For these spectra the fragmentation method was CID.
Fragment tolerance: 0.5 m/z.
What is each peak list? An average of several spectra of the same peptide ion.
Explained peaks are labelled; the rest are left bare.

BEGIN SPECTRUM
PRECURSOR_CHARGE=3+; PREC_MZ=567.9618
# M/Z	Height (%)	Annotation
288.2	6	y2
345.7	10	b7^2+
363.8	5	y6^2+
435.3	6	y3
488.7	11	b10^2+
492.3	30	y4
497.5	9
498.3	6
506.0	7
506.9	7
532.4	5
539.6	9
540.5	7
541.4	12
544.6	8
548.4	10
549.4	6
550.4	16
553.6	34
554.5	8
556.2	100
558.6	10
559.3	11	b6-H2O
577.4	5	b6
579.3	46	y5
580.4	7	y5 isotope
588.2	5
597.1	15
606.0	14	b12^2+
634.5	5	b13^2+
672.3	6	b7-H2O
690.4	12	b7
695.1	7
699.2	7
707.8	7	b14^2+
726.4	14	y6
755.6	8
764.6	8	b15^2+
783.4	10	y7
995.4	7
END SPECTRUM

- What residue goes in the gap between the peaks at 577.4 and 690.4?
  Gap 113.0: leucine or isoleucine (L/I), residue mass 113.1.

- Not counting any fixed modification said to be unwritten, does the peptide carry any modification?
  No modification to report.

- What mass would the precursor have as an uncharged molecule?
  Take the m/z, subtract 1.00728, multiply what remains by 3, and you get 1700.864 Da.

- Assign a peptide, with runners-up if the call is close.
  GHTPLAIDNGFSGFLR (very strong)

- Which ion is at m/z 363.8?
  The ion observed at m/z 363.8 is y6^2+. It represents the last 6 residues (FSGFLR), charge 2+.

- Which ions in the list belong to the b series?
  b6, b7, b10, b12, b13, b14 and b15.

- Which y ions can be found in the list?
  y2, y3, y4, y5, y6 and y7.

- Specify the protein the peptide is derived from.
  ATP-dependent 6-phosphofructokinase (pfk1, O42938), residues 613 to 628.